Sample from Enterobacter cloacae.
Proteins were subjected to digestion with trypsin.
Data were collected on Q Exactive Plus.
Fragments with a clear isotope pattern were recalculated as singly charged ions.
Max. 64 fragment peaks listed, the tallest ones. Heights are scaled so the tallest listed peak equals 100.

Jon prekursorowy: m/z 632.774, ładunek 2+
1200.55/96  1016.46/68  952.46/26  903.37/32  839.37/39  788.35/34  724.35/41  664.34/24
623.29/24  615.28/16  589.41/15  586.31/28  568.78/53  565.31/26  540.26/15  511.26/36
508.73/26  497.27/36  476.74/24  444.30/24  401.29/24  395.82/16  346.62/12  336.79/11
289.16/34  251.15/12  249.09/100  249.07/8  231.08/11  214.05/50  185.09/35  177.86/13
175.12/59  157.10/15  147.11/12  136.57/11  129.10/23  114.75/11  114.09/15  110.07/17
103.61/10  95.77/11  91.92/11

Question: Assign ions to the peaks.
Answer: 175.12 (y1), 289.16 (y3), 540.26 (y5), 788.35 (y7), 903.37 (y8), 1016.46 (y9), 508.73 (y9^2), 249.09 (b2), 724.35 (y7-CH4SO), 839.37 (y8-CH4SO), 952.46 (y9-CH4SO), 476.74 (y9-CH4SO^2), 185.09 (b2-CH4SO), 231.08 (b2-H2O), 110.07 (imm. H)

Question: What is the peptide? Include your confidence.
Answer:
1. TM[Oxidation]LDTM[Oxidation]NHGGR 99%

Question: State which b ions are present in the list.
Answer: b2.

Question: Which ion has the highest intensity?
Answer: Assignment for m/z 249.09: b2, i.e. the first 2 residues (TM), charge 1+.

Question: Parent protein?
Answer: L-threonine 3-dehydrogenase (tdh, A0A157GTI6), residues 248 to 258.

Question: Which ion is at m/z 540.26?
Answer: It is y5 at m/z 540.26: the last 5 residues (NHGGR), charge 1+.